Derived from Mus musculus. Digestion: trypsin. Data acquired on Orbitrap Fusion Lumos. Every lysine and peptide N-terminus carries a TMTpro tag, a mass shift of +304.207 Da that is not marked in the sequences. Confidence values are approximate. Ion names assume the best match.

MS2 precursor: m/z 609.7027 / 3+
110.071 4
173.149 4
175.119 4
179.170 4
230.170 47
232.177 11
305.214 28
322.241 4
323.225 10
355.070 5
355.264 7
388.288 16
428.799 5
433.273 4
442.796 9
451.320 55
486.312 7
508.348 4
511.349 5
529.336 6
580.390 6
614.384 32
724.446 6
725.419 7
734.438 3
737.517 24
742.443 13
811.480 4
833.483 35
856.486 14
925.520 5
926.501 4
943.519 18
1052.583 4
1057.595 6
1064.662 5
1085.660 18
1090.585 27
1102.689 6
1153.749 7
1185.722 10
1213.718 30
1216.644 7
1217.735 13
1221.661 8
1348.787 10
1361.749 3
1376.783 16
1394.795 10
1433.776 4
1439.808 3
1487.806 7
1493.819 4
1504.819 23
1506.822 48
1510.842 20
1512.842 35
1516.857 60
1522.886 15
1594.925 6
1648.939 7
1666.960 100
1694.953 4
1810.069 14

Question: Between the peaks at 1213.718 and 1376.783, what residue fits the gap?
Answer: They sit 163.065 apart, and that matches tyrosine (Y) (residue mass 163.063).

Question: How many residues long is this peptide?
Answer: Residue count: 7.

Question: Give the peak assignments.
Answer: 451.320 [y1 +K] | 614.384 [y2 +Y] | 742.443 [y3 +Q] | 856.486 [y4 +N] | 943.519 [y5 +S] | 1090.585 [y6 +F] | 737.517 [b1 +K] | 442.796 [b2++ +F] | 486.312 [b3++ +S] | 1085.660 [b4 +N] | 1213.718 [b5 +Q] | 1376.783 [b6 +Y] | 725.419 [y3-NH3] | 1185.722 [a5] | 1348.787 [a6] | 305.214 [intact tag]

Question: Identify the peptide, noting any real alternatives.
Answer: KFSNQYK (confidence 0.99)